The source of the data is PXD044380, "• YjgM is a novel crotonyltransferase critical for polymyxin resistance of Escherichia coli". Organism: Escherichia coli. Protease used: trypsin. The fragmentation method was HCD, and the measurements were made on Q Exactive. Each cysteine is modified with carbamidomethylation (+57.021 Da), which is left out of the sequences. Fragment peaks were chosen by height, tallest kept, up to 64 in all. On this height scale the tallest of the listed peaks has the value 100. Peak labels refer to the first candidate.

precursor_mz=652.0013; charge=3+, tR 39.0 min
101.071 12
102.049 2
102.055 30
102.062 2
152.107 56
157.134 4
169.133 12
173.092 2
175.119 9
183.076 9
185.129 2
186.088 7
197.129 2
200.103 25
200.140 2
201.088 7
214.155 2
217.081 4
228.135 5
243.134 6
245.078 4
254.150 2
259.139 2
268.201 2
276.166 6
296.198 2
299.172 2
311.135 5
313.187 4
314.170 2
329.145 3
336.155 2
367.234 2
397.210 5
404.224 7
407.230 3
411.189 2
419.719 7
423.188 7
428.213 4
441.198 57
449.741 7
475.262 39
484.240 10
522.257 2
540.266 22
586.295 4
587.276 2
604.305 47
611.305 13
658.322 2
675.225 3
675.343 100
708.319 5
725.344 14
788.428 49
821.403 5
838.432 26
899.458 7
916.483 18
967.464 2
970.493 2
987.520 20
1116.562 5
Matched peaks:
ion	m/z
y6	675.343
b3	441.198
y7	788.428
y5	604.305
y4	475.262
imm E	102.055
b7	838.432
int AQ	200.103
b4	540.266
y9	987.520
y8	916.483
b6	725.344
b5	611.305
imm Q	101.071
b8(2+)	484.240
int EA-H2O	183.076
y1	175.119
y3	404.224
int EA	201.088
b3-H2O	423.188
y8-NH3	899.458
b7(2+)	419.719
y8-H2O(2+)	449.741
int AN	186.088
int LE	243.134
y2	276.166
int EAQ-H2O	311.135
b7-NH3	821.403
int NL	228.135
b6-NH3	708.319
y10	1116.562
int ANLE	428.213
a2	217.081
int AQL	313.187
int LA-CO	157.134
y5-H2O	586.295
b2	245.078
int EAQ	329.145
int K[+68.0262]V	296.198
int NL-CO	200.140
y9-NH3	970.493
int K[+68.0262]V-CO	268.201
int EA-CO	173.092
int LEA	314.170
int LA	185.129
int ANL	299.172
int K[+68.0262]VA	367.234
b8	967.464
y2-NH3	259.139
y6-NH3	658.322
y5-NH3	587.276
b4-H2O	522.257
Rank 1: DEK[+68.0262]VANLEAQLAEAQTR (0.99)
Precursor mass error: +0.9 ppm
Backbone bonds with an ion: 15 of 16
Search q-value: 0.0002
Protein match: Protein GrpE (grpE, P09372)
Residues whose order the peaks leave open: D1-E2